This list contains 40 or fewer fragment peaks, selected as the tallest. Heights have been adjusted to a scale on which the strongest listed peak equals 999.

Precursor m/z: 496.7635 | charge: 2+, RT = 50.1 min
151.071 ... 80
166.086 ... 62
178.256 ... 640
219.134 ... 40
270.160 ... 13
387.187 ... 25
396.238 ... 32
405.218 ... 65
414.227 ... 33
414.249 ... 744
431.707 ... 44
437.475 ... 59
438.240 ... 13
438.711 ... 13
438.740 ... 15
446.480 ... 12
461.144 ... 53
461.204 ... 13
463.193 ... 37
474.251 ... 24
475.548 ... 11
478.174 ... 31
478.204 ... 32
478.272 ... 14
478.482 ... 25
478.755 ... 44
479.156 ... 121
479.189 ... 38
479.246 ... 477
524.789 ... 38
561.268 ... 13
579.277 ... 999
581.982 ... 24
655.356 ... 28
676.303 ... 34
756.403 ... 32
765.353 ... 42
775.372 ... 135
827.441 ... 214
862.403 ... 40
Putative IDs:
1. KVWPGSTAF	99%
Chemical formula: C48H69N11O12 | Bond coverage: 5 of 8 | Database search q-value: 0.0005 | Protein match: Lysosomal alpha-glucosidase (GAA, P10253) | Order not shown by the fragments: K1-V2, P4-S6
Fragment matches: 166.086 -> y1, 579.277 -> y6, 765.353 -> y7, 414.249 -> b3, 655.356 -> b6, 756.403 -> b7, 827.441 -> b8, 414.227 -> b8^2, 561.268 -> y6-18, 396.238 -> b3-18, 405.218 -> b8-18^2

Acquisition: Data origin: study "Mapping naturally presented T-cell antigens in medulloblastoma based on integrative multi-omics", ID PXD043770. Sample source (organism): Homo sapiens. Experimental condition: material: brain tumor tissue; clinical group: medulloblastoma; extract: HLA class I immunoprecipitation (W6/32). No enzymatic digestion preceded the measurement of these peptides. The mass spectrometer used was Orbitrap Fusion Lumos, with CID as the fragmentation method.